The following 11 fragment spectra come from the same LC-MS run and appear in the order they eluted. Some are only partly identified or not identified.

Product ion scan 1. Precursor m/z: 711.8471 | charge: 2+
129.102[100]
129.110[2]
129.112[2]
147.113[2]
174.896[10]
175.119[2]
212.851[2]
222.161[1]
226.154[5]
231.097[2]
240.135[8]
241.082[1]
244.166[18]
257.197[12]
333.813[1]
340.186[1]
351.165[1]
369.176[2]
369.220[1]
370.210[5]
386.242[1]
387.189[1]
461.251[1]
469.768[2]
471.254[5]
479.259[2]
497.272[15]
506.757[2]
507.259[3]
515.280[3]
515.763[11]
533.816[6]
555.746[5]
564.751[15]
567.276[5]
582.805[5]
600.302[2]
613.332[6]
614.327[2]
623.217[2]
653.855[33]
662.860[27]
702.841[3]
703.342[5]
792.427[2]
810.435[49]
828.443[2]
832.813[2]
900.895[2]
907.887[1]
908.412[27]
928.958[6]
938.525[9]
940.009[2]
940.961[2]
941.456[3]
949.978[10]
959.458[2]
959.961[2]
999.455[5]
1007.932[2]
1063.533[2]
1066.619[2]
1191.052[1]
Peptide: EEKKPIETGS[+79.9663]PK 0.95
Annotation:
129.10 y1-H2O
810.44 y8-H3PO4
662.86 prec-H3PO4(2+)
908.41 y8
244.17 y2
497.27 b4-H2O
257.20 internal-KK
938.53 y9-H3PO4
533.82 y10-H3PO4(2+)
471.25 y5-H3PO4
226.15 y2-H2O
370.21 y4-H3PO4
703.34 prec-NH3(2+)
582.81 y10(2+)
515.28 b4
702.84 prec-H2O(2+)
147.11 y1
231.10 a2
600.30 y6-H3PO4
469.77 y9-H3PO4(2+)
369.18 b3-H2O
1066.62 y10-H3PO4
386.24 internal-EKK
241.08 b2-H2O
340.19 internal-PIE
387.19 b3

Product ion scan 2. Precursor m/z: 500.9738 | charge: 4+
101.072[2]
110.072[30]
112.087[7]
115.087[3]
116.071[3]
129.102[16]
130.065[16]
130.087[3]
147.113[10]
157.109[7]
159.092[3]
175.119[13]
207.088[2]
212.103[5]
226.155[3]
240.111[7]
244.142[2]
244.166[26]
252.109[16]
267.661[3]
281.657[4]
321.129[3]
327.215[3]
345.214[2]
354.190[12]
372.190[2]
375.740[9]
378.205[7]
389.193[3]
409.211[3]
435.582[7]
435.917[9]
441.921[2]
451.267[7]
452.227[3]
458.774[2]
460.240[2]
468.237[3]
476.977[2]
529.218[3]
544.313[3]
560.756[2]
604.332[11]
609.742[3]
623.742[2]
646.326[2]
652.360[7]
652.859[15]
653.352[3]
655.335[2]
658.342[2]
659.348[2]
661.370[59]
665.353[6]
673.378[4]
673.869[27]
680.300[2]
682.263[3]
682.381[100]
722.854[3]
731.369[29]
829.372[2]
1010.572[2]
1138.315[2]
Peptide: HNS[+79.9663]WSSSSRHPNQATPK 0.35; alternatively HNSWS[+79.9663]SSSRHPNQATPK 0.20; alternatively HNSWSS[+79.9663]SSRHPNQATPK 0.15; alternatively HNSWSSSS[+79.9663]RHPNQATPK 0.10
The doubt is over which residue is modified.
Annotation, assuming the first:
110.07 imm H
244.17 y2
129.10 y1-H2O
252.11 b2
147.11 y1
378.21 y7(2+)
112.09 imm R-NH3
226.16 y2-H2O
130.09 y1-NH3
544.31 y5
159.09 imm W
529.22 b13(3+)
321.13 b3-H3PO4
345.21 y3
680.30 b12-H3PO4(2+)
655.34 y12(2+)
623.74 b10(2+)
646.33 y12-H2O(2+)
101.07 imm Q

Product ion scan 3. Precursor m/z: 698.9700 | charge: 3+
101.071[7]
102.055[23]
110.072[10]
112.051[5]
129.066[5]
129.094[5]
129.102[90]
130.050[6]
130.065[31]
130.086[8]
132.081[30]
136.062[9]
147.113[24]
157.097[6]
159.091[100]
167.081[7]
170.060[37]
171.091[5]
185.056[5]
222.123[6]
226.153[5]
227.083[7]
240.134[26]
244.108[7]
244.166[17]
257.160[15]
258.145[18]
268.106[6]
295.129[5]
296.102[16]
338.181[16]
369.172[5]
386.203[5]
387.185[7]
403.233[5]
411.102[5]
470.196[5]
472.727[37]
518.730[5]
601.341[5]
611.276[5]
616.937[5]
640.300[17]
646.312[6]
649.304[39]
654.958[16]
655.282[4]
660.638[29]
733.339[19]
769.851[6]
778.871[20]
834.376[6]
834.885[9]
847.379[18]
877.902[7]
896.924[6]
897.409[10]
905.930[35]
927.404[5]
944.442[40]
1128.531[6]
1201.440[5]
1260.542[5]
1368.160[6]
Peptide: WGS[+79.9663]QGNRTPSPNSNEQQK 0.90; alternatively WGSQGNRT[+79.9663]PSPNSNEQQK 0.05
The doubt is over which residue is modified.
Annotation, assuming the first:
159.09 imm W
129.10 y1-H2O
944.44 y8
472.73 y8(2+)
905.93 y17-H3PO4(2+)
147.11 y1
102.06 imm E
778.87 y14(2+)
733.34 y6
258.15 y2-NH3
847.38 y7
257.16 y2-H2O
834.89 y15-NH3(2+) M+1
130.09 y1-NH3
101.07 imm Q
244.11 b2
834.38 y15-NH3(2+)
646.31 y5
1128.53 y10
403.23 y3
386.20 y3-NH3
411.10 b3
927.40 y8-NH3

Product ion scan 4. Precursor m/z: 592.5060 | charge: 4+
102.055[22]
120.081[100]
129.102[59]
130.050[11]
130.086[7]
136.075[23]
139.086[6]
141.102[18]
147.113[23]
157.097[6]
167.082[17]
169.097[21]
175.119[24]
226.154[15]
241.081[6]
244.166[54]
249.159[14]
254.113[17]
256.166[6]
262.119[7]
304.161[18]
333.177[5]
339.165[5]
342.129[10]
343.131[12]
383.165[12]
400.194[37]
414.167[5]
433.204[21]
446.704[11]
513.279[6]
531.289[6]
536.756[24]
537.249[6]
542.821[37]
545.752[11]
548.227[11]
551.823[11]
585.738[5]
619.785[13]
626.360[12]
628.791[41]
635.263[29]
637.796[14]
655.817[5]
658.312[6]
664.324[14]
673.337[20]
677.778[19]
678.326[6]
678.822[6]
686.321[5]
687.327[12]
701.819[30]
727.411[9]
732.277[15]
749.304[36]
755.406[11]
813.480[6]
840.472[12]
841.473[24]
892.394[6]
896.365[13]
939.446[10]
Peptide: ERERDHS[+79.9663]PTPSVFNSDEER 0.95
Annotation:
120.08 imm F
749.30 y6
635.26 y5
175.12 y1
102.06 a1
433.20 y3
677.78 b11-H2O(2+)
304.16 y2
732.28 y6-NH3
637.80 b11-H3PO4(2+)
896.37 y7
687.33 b12-H3PO4(2+)
446.70 b7-H3PO4(2+)
548.23 y4
545.75 b9-H3PO4(2+)
892.39 b7-H3PO4
585.74 b9-H2O(2+)
686.32 b5

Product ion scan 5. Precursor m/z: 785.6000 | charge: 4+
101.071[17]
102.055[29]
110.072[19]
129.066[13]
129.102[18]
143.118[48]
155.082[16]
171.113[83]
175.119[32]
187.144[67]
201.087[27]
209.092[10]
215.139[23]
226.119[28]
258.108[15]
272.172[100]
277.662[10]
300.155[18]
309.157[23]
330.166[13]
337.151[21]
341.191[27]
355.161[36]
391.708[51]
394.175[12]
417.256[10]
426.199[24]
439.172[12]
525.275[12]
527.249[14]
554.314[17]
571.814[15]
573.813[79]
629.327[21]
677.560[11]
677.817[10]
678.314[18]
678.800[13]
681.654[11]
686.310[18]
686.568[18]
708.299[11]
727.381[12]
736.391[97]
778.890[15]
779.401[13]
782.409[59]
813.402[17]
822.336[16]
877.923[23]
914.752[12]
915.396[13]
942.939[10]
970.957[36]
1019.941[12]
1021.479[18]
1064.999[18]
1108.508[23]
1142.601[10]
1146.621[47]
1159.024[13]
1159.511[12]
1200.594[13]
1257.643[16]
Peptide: VAEPGAEATSSTGEES[+79.9663]GSEHPPAVPMHNKR 0.90; alternatively VAEPGAEATSSTGEESGS[+79.9663]EHPPAVPMHNKR 0.05
The doubt is over which residue is modified.
Annotation, assuming the first:
171.11 b2
573.81 y10(2+)
782.41 y6
391.71 y6(2+)
143.12 a2
1146.62 y10
970.96 y18-H3PO4(2+)
355.16 internal-AEPG
175.12 y1
102.06 imm E
226.12 internal-PGA
201.09 internal-AE
426.20 internal-PGAEA
877.92 y16-H3PO4(2+)
1108.51 y21-H3PO4(2+)
110.07 imm H
1065.00 y20-H3PO4(2+)
1021.48 y19-H3PO4(2+)
300.16 b3
813.40 y15-H3PO4(2+)
554.31 y4
101.07 internal-GA-CO
155.08 internal-PG
778.89 y14(2+)
258.11 internal-GAE
527.25 internal-PGAEAT
129.07 internal-GA
1159.02 y22-H3PO4(2+)
1019.94 y18(2+)
277.66 y4(2+)
417.26 y3

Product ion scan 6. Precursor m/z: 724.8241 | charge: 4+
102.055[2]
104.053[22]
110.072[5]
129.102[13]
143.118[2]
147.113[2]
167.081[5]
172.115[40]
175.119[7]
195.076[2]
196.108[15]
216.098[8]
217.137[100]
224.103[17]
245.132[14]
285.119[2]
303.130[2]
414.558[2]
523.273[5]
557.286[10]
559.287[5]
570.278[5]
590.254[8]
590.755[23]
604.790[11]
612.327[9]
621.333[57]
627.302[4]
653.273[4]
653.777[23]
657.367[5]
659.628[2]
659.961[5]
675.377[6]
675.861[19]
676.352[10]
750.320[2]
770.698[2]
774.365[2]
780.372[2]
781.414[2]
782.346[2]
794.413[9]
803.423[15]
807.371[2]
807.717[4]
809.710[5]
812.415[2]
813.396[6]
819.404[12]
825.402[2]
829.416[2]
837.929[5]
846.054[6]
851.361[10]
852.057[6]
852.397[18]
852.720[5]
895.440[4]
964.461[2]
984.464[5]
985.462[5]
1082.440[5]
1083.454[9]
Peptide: MITNSLNHDS[+79.9663]PPST[+79.9663]PPRRPDTSTSK 0.30; alternatively MITNSLNHDS[+79.9663]PPS[+79.9663]TPPRRPDTSTSK 0.10; alternatively MITNS[+79.9663]LNHDSPPST[+79.9663]PPRRPDTSTSK 0.05
The doubt is over which residue is modified.
Annotation, assuming the first:
217.14 a2
621.33 y11(2+)
104.05 imm M
803.42 y15-H3PO4(2+)
245.13 b2
129.10 y1-H2O
612.33 y11-H2O(2+)
523.27 y5
110.07 imm H
414.56 y11(3+)
147.11 y1
285.12 internal-TNS-H2O
303.13 internal-TNS

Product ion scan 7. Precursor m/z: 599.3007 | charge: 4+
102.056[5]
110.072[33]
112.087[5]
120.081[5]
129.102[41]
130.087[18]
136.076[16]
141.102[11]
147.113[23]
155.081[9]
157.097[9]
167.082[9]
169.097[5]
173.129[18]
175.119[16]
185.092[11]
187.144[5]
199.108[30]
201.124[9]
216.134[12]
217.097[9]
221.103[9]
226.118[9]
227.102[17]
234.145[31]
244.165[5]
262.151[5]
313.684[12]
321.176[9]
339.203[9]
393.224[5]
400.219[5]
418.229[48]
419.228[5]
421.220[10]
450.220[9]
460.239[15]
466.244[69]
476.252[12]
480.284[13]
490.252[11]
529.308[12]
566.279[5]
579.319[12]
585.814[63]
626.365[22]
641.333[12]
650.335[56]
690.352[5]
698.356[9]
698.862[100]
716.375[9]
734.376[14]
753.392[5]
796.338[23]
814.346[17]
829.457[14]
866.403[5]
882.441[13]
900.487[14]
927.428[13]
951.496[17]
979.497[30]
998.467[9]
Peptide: SLT[+79.9663]HPPTIAPEGSRPQGGLPSSK 0.85; alternatively S[+79.9663]LTHPPTIAPEGSRPQGGLPSSK 0.05
The doubt is over which residue is modified.
Annotation, assuming the first:
698.86 y14(2+)
466.24 y14(3+)
585.81 y12(2+)
650.34 y13(2+)
418.23 y4
129.10 y1-H2O
110.07 imm H
234.15 y2
199.11 internal-PT
147.11 y1
796.34 b7-H2O
173.13 a2
130.09 y1-NH3
227.10 internal-PE
814.35 b7
900.49 b9-H3PO4
829.46 b8-H3PO4
734.38 y15(2+)
927.43 b8
480.28 internal-PPTIA
641.33 y13-H2O(2+)
216.13 y2-H2O
141.10 internal-AP-CO
185.09 internal-PS
421.22 b4-H3PO4
226.12 internal-PQ
716.38 b7-H3PO4
998.47 b9
157.10 internal-PS-CO
167.08 internal-PS-H2O
321.18 y3
201.12 b2
102.06 imm E
690.35 y14-NH3(2+)
400.22 y4-H2O
866.40 b16-H2O(2+)
169.10 internal-AP
112.09 imm R-NH3

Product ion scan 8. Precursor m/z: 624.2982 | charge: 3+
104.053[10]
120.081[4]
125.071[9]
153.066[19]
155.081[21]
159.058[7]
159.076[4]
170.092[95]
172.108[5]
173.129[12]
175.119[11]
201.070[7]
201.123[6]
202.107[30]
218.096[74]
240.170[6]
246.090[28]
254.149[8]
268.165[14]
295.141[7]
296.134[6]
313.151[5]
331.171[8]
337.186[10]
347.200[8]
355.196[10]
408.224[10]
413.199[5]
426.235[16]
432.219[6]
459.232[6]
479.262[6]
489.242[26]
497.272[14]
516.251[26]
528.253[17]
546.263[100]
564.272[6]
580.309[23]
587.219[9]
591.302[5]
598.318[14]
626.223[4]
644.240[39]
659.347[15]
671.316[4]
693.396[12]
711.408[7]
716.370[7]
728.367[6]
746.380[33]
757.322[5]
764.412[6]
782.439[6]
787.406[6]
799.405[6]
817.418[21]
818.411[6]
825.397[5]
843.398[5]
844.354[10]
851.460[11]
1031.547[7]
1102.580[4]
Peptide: NMPGLSAATLASLGGTSS[+79.9663]R 0.55; alternatively NMPGLSAATLASLGGTS[+79.9663]SR 0.40
The doubt is over which residue is modified.
Annotation, assuming the first:
546.26 y6-H3PO4
218.10 a2
644.24 y6
746.38 y8-H3PO4
246.09 b2
489.24 y5-H3PO4
155.08 internal-PG
817.42 y9-H3PO4
426.24 internal-PGLSA
659.35 y7-H3PO4
268.17 internal-PGL
497.27 internal-PGLSAA
173.13 internal-LS-CO
175.12 y1
104.05 imm M
355.20 internal-PGLS
844.35 y8
587.22 y5
331.17 y3-H3PO4
1031.55 y11-H3PO4
201.12 internal-LS
764.41 y17-H3PO4(2+)
432.22 y4-H3PO4
825.40 b9-H2O
757.32 y7
843.40 b9
1102.58 y12-H3PO4
626.22 y6-H2O
159.08 internal-SA
671.32 b7

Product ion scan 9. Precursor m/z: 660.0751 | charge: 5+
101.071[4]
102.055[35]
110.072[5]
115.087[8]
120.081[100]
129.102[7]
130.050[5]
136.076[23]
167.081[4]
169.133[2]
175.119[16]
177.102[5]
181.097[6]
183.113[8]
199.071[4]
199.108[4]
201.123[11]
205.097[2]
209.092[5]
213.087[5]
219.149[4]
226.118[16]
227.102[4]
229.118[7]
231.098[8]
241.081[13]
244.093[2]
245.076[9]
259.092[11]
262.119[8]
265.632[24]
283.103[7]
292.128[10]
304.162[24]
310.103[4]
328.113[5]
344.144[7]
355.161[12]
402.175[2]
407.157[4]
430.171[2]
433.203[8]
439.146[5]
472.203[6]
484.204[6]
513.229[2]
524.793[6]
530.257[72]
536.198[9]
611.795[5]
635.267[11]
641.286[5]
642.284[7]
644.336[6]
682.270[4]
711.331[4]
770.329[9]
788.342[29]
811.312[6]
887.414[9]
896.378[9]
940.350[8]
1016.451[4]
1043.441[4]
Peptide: YQDEVFGGFVTEPQEES[+79.9663]EEEVEEPEER 0.60; alternatively YQDEVFGGFVT[+79.9663]EPQEESEEEVEEPEER 0.40
The doubt is over which residue is modified.
Annotation, assuming the first:
120.08 imm F
530.26 y4
102.06 imm E
788.34 y6
304.16 y2
265.63 y4(2+)
136.08 imm Y
226.12 internal-PQ
175.12 y1
241.08 internal-EE-H2O
355.16 internal-EPQ
635.27 b5
259.09 internal-EE
201.12 internal-VT
292.13 b2
896.38 b8
245.08 internal-DE
770.33 y6-H2O
887.41 y7
536.20 b4
231.10 internal-TE
262.12 internal-FGG
183.11 internal-VT-H2O
433.20 y3
344.14 internal-DEV
229.12 internal-EV
484.20 internal-EPQE
472.20 internal-QDEV
213.09 internal-TE-H2O
641.29 y5-H2O
177.10 internal-FG-CO
209.09 internal-EP-H2O
227.10 internal-EP
101.07 imm Q
199.11 internal-EP-CO
407.16 b3
1016.45 y8
1043.44 b9
244.09 internal-QD
513.23 y4-NH3
205.10 internal-FG

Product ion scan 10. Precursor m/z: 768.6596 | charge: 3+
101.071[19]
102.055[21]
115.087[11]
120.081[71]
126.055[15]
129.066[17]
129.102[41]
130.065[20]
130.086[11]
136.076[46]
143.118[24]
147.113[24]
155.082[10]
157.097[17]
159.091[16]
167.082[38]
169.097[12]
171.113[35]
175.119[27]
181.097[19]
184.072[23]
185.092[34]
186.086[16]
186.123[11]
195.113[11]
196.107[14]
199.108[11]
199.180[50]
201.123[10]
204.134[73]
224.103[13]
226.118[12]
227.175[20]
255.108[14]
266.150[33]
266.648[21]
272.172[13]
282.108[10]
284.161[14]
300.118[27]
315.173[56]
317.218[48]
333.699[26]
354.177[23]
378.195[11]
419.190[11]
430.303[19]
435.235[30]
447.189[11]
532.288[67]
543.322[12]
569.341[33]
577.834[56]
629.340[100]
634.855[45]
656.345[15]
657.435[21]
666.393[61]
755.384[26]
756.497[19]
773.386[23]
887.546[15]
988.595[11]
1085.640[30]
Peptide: LLPSVWSES[+79.9663]EDGAGS[+79.9663]PPPYR 0.40; alternatively LLPSVWS[+79.9663]ESEDGAGS[+79.9663]PPPYR 0.20; alternatively LLPS[+79.9663]VWSESEDGAGS[+79.9663]PPPYR 0.15; alternatively LLPS[+79.9663]VWSES[+79.9663]EDGAGSPPPYR 0.05
The doubt is over which residue is modified.
Annotation, assuming the first:
629.34 y5
532.29 y4
315.17 y5(2+)
199.18 a2
136.08 imm Y
266.15 internal-PSV-H2O
435.24 y3
175.12 y1
755.38 y7-H3PO4
266.65 y4(2+)
102.06 imm E
227.18 b2
186.09 internal-GAG
159.09 imm W
284.16 internal-PSV
378.20 y7-H3PO4(2+)

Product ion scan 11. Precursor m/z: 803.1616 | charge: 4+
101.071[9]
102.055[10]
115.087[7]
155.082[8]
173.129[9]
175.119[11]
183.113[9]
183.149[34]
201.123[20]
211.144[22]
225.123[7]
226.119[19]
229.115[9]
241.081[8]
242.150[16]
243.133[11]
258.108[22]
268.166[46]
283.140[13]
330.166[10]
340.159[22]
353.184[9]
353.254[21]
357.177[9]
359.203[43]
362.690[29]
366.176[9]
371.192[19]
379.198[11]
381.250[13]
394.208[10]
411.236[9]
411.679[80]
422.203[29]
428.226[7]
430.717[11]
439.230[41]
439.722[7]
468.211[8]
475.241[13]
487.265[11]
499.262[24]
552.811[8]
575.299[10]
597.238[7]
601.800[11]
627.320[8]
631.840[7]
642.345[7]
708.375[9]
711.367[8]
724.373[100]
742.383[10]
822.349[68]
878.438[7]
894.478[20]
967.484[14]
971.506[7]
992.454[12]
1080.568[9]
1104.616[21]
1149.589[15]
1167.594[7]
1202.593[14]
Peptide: GPGQVPTATSALSLELQEVEPLGLPQAS[+79.9663]PSR 0.99
Annotation:
724.37 y7-H3PO4
411.68 y7(2+)
822.35 y7
268.17 internal-PLG
359.20 y3
439.23 b5
183.15 internal-PL-CO
362.69 y7-H3PO4(2+)
422.20 b5-NH3
499.26 y5-H3PO4
258.11 internal-QE
211.14 internal-PL
340.16 b4
1104.62 y11-H3PO4
894.48 y9-H3PO4
201.12 internal-LS
226.12 internal-PQ
371.19 internal-ELQ
242.15 internal-LQ
1149.59 b13-H2O
967.48 b11
1202.59 y11
381.25 internal-PLGL
283.14 internal-PGQ
992.45 y9
601.80 y11(2+)
175.12 y1
243.13 internal-LE
330.17 internal-SLE
102.06 imm E
353.18 internal-ELQ-H2O
1080.57 b12
411.24 a5
357.18 internal-QEV
183.11 internal-LS-H2O
173.13 internal-LS-CO
101.07 imm Q
627.32 y6-H3PO4
155.08 b2
552.81 y11-H3PO4(2+)
597.24 y5
428.23 y4-H3PO4
878.44 b10-H2O
1167.59 b13
225.12 internal-LE-H2O

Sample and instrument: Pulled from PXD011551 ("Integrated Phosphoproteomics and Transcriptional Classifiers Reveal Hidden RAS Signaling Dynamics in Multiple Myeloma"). Sample: Homo sapiens. Phosphoproteomics of human multiple myeloma cell lines to study RAS-related signaling. Here two lines, MM.1S and AMO-1, are profiled in three biological replicates each, label-free. Experimental condition: health: multiple myeloma; strain: AMO-1; extract: phosphopeptide enrichment (Fe3+-IMAC). Digestion of the proteins employed trypsin. Spectra from Q Exactive Plus, fragmentation method HCD.